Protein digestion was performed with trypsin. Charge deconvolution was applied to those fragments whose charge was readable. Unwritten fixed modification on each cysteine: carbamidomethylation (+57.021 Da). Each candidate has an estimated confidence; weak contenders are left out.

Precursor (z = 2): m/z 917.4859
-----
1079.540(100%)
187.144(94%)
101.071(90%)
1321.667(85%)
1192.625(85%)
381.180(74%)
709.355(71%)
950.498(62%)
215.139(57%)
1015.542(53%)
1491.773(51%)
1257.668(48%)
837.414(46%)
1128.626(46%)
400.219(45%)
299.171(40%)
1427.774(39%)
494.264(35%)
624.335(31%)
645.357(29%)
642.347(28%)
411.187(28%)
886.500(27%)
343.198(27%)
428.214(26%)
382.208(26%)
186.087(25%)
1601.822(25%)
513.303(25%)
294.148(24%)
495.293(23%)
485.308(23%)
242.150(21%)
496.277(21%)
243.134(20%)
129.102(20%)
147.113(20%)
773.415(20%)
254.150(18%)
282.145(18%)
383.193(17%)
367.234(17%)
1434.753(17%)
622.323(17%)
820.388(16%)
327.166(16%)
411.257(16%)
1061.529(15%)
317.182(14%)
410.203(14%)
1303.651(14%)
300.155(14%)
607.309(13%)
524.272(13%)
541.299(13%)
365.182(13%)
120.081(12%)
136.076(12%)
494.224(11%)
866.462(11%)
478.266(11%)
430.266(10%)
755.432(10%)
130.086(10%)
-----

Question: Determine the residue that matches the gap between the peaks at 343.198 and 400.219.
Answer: Measured gap 57.021 versus residue mass 57.021: a match to glycine (G).

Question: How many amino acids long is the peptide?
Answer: 16 residues.

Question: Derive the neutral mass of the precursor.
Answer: M = (m/z − 1.00728) × 2 = 1832.957 Da.

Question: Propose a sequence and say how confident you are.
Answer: TLQGLEIELQSQLSM[+15.9949]K
Chance of being right: 98%

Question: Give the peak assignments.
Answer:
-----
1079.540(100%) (y9)
187.144(94%) (a2)
101.071(90%) (imm. Q)
1321.667(85%) (y11)
1192.625(85%) (y10)
381.180(74%) (y3)
709.355(71%) (y6)
950.498(62%) (y8)
215.139(57%) (b2)
1015.542(53%) (y9-CH4SO)
1491.773(51%) (y13)
1257.668(48%) (y11-CH4SO)
837.414(46%) (y7)
1128.626(46%) (y10-CH4SO)
400.219(45%) (b4)
299.171(40%) (int. LQG)
1427.774(39%) (y13-CH4SO)
494.264(35%) (y4)
624.335(31%) (b6-H2O)
645.357(29%) (y6-CH4SO)
642.347(28%) (b6)
411.187(28%) (unknown)
886.500(27%) (y8-CH4SO)
343.198(27%) (b3)
428.214(26%) (int. QGLE)
382.208(26%) (b4-H2O)
186.087(25%) (int. QG)
1601.822(25%) (y14-H2O)
513.303(25%) (b5)
294.148(24%) (y2)
495.293(23%) (b5-H2O)
485.308(23%) (a5)
242.150(21%) (int. LQ)
496.277(21%) (b5-NH3)
243.134(20%) (int. LE)
129.102(20%) (y1-H2O)
147.113(20%) (y1)
773.415(20%) (y7-CH4SO)
254.150(18%) (unknown)
282.145(18%) (int. GLE-H2O)
383.193(17%) (b4-NH3)
367.234(17%) (unknown)
1434.753(17%) (y12)
622.323(17%) (y5)
820.388(16%) (y7-NH3)
327.166(16%) (unknown)
411.257(16%) (unknown)
1061.529(15%) (y9-H2O)
317.182(14%) (y3-CH4SO)
410.203(14%) (unknown)
1303.651(14%) (y11-H2O)
300.155(14%) (int. GLE)
607.309(13%) (unknown)
524.272(13%) (unknown)
541.299(13%) (unknown)
365.182(13%) (unknown)
120.081(12%) (unknown)
136.076(12%) (unknown)
494.224(11%) (unknown)
866.462(11%) (b8-H2O)
478.266(11%) (unknown)
430.266(10%) (y4-CH4SO)
755.432(10%) (b7)
130.086(10%) (y1-NH3)
-----

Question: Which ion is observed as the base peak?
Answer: mz=1079.540; ion=y9; description=the last 9 residues (ELQSQLSMK), charge 1+

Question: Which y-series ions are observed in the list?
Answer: y1, y2, y3, y4, y5, y6, y7, y8, y9, y10, y11, y12 and y13.